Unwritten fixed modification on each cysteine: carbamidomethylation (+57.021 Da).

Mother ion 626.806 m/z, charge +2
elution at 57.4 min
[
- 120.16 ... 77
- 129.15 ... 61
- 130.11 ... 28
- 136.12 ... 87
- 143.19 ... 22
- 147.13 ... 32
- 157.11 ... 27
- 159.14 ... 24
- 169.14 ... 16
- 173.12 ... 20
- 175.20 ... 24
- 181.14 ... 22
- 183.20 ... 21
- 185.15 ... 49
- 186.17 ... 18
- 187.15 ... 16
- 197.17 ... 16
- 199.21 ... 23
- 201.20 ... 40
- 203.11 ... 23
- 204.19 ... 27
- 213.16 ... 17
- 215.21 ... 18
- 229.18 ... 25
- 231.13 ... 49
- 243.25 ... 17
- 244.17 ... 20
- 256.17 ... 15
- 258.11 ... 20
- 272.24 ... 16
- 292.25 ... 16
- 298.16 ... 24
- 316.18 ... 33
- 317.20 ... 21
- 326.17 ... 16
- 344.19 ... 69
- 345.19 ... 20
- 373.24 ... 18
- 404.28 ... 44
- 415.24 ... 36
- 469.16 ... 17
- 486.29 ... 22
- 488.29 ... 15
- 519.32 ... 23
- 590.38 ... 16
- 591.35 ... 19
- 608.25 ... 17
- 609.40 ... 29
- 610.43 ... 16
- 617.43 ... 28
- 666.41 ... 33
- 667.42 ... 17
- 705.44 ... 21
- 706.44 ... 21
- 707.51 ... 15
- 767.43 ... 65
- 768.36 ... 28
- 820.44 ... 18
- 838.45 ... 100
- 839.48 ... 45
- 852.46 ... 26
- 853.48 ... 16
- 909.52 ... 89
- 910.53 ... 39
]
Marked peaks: {"147.13": "y1 +K", "204.19": "y2 +G", "404.28": "y4 +SL", "519.32": "y5 +D", "666.41": "y6 +F", "767.43": "y7 +T", "838.45": "y8 +A", "909.52": "y9 +A", "231.13": "b2 +DD", "344.19": "b3 +L", "415.24": "b4 +A", "486.29": "b5 +A", "129.15": "y1-H2O", "820.44": "y8-H2O", "213.16": "b2-H2O", "326.17": "b3-H2O", "203.11": "a2", "316.18": "a3", "120.16": "Imm-F", "667.42": "y6 iso1", "768.36": "y7 iso1", "839.48": "y8 iso1", "910.53": "y9 iso1"}
Leading candidate: DDLAATFDSLGK (confidence 0.99)
Mods: none
Elemental formula: C54H85N13O21
Explained intensity: 51%
Bonds covered: 9 of 11
Stretches of unproven order: S9-L10

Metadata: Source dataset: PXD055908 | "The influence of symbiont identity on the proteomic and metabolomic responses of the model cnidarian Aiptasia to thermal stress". This one is from Exaiptasia diaphana. Recorded for this sample: material: host tissue fraction (symbionts removed). Digestion was done with trypsin. Instrument: Orbitrap Fusion Lumos (fragmentation by HCD). The fragment scans are low resolution (about ±0.5 m/z).